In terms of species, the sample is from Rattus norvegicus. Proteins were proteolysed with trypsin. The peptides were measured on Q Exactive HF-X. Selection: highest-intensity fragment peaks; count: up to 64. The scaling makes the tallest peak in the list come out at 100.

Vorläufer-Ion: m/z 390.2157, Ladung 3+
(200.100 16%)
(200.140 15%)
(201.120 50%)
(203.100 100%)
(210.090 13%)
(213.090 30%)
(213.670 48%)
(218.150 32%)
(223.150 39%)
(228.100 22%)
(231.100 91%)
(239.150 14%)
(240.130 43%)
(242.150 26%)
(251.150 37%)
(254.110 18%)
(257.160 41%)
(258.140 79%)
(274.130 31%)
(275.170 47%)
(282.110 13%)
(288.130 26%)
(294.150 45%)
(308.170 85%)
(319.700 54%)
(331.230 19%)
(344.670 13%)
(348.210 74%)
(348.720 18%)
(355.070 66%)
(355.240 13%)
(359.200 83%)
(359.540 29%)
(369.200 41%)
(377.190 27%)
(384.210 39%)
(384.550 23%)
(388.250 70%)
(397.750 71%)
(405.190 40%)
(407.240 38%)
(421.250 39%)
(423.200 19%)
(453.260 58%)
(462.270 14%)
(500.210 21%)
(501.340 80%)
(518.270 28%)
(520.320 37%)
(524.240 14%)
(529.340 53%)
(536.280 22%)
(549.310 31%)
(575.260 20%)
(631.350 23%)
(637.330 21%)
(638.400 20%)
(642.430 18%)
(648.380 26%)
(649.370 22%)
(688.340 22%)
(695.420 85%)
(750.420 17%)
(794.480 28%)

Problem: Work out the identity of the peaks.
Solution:
| m/z | ion |
|---|---|
| 228.100 | b3-H2O+ |
| 257.160 | y2-H2O+ |
| 258.140 | y2-NH3+ |
| 275.170 | y2+ |
| 308.170 | internal GHL |
| 319.700 | y5++ |
| 348.210 | y6++ |
| 384.210 | prec-H2O+++ |
| 388.250 | y3+ |
| 397.750 | y7++ |
| 407.240 | internal VGHL |
| 423.200 | internal EVGH |
| 453.260 | y8-H2O++ |
| 462.270 | y8++ |
| 501.340 | y4+ |
| 638.400 | y5+ |
| 695.420 | y6+ |
| 794.480 | y7+ |

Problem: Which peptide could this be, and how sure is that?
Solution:
- GSTEVGHLIQK	almost certain, 99%